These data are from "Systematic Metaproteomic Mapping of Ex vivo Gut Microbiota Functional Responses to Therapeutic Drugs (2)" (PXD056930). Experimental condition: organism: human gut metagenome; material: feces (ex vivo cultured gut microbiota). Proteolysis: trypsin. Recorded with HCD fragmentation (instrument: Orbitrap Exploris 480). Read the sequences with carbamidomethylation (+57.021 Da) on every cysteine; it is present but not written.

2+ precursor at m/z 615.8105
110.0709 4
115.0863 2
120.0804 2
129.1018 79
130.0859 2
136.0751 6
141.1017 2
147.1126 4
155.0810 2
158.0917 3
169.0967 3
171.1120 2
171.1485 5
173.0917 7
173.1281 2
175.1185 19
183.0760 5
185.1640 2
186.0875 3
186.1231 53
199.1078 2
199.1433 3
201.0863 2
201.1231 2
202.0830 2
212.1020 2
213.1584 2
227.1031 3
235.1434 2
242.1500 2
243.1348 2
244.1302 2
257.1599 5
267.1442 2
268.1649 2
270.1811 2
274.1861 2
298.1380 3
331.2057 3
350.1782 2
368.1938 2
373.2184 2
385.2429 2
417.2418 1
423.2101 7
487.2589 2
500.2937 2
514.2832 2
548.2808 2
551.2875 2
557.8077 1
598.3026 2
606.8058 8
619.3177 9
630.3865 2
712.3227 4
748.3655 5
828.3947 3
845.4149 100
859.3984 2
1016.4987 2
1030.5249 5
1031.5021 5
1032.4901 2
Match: EAGKPEAMLER [confident]
Mods: none; Chemical formula: C51H87N15O18S; Monoisotopic mass: 1229.6074 Da; Cleavages seen: 9 of 10; Neutral mass: 1229.606 Da; Residues whose order the peaks leave open: L9-E10
Assigned peaks:
y(1) +R 175.12
y(3) +LE 417.24
y(4) +M 548.28
y(5) +A 619.32
y(6) +E 748.37
y(7) +P 845.41
y(7)^2 423.21
y(8)^2 +K 487.26
y(9) +G 1030.52
y(10)^2 +A 551.29
b(2) +EA 201.09
y(1)-NH3 158.09
y(7)-NH3 828.39
b(2)-H2O 183.08
b(4)-H2O 368.19
b(6)-NH3^2 298.14
a(2) 173.09
p-H2O^2 606.81
int. GK 186.12
int. PE-CO 199.11
int. PE 227.10
int. LE 243.13
int. AGK 257.16